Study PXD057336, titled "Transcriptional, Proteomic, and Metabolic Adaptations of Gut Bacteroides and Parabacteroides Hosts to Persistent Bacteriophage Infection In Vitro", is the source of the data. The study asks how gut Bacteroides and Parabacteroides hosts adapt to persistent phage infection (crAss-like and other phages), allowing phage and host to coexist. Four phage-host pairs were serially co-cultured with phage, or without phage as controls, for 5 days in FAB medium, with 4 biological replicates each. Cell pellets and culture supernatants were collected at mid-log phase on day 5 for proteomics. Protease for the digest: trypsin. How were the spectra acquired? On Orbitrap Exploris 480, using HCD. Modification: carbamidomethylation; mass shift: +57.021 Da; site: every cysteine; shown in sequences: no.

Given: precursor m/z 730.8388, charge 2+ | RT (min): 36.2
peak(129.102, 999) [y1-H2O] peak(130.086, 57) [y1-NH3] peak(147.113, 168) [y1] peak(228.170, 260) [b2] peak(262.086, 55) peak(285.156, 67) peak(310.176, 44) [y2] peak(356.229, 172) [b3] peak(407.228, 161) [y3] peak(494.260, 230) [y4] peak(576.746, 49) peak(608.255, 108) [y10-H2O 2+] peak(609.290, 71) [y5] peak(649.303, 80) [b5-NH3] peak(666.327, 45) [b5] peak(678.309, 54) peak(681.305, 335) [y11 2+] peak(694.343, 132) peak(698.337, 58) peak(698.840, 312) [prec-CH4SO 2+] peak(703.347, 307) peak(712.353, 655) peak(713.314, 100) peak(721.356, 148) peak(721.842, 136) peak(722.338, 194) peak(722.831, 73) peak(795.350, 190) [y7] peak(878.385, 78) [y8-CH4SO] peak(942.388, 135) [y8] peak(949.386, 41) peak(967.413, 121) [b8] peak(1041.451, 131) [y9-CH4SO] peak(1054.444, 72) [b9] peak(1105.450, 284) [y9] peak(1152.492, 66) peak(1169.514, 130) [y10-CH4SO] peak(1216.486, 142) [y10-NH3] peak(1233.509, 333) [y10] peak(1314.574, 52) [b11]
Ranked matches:
1) VKQYM(ox)GEDSPYK [secure, 99%]
Chemical formula: C64H97N15O22S; Mass error: -1.6 ppm; Backbone bonds with an ion: 10 of 11; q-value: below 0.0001; Observed mass: 1459.663 Da